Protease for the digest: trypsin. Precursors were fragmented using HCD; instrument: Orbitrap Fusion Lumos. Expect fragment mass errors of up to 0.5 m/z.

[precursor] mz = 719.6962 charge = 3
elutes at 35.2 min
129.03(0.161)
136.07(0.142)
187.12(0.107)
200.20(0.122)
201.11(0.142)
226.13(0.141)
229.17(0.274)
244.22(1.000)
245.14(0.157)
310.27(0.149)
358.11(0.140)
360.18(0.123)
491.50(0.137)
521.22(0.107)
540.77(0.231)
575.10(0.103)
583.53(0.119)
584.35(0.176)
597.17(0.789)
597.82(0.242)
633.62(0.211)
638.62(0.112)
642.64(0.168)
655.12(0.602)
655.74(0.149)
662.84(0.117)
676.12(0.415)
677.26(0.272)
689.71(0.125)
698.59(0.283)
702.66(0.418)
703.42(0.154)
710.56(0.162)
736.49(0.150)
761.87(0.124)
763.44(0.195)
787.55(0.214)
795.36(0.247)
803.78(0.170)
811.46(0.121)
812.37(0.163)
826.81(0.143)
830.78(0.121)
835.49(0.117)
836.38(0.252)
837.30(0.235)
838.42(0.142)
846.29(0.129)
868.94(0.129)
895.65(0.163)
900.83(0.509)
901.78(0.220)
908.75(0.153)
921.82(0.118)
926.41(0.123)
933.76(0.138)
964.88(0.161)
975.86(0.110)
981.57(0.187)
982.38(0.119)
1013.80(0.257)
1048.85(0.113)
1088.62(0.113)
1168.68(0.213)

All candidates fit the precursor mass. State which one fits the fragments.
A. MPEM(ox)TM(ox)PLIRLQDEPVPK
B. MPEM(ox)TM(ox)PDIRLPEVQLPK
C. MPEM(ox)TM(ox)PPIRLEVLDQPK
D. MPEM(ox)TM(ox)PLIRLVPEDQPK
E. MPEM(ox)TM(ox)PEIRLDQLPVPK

Option B.

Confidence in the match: 0.90
Peak labels:
ion	m/z
a2	201.11
y2-H2O	226.13
b2	229.17
y2	244.22
b3	358.11
y9 2+	540.77
y5	584.35
y10 2+	597.17
y17 3+	676.12
y12 2+	702.66
b13 2+	787.55
y15 2+ or b15 2+	900.83
y17 2+	1013.80